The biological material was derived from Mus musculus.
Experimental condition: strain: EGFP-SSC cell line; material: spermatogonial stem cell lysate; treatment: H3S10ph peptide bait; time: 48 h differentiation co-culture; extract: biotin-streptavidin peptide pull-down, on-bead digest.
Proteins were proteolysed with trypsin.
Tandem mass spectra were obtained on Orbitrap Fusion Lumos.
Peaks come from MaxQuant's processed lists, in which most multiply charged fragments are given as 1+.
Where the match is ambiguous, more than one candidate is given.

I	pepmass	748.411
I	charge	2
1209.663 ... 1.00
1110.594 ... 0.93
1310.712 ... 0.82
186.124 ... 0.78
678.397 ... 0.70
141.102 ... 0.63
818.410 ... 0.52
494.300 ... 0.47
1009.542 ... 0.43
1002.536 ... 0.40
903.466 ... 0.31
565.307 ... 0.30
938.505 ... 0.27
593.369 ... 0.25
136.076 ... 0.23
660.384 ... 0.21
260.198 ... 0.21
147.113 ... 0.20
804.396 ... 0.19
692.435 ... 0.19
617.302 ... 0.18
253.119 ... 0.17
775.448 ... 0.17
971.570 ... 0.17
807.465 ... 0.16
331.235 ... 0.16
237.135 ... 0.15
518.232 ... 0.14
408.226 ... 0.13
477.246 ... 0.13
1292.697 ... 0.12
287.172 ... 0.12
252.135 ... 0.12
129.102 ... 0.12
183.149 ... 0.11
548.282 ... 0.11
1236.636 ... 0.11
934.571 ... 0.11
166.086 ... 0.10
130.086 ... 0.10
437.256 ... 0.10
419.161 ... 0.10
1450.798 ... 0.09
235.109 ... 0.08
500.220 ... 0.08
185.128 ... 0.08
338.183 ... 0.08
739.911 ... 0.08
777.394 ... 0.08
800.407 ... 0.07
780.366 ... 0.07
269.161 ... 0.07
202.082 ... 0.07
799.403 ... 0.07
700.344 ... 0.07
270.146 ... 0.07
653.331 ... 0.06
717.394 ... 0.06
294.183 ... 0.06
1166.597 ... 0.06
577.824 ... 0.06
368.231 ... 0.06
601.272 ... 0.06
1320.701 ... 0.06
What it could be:
1. [+57.0215]-KTVTAMDVVYALK: 85%
Molecular formula: C67H114N16O20S; Theoretical neutral mass: 1494.8116 Da; Bonds covered: 12 of 12; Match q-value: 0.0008; Precursor neutral mass: 1494.807 Da
Ion assignments: 129.102 y1-H2O, 130.086 y1-NH3, 136.076 immonium Y, 147.113 y1, 185.128 int AL, 186.124 b1, 235.109 int YA, 260.198 y2, 269.161 b2-H2O, 270.146 b2-NH3, 287.172 b2, 331.235 y3, 368.231 b3-H2O, 419.161 int TAMD, 494.300 y4, 593.369 y5, 692.435 y6, 739.911 p-NH3(2+), 804.396 b7, 807.465 y7, 903.466 b8, 938.505 y8, 1002.536 b9, 1009.542 y9, 1110.594 y10, 1209.663 y11, 1236.636 b11, 1292.697 y12-H2O, 1310.712 y12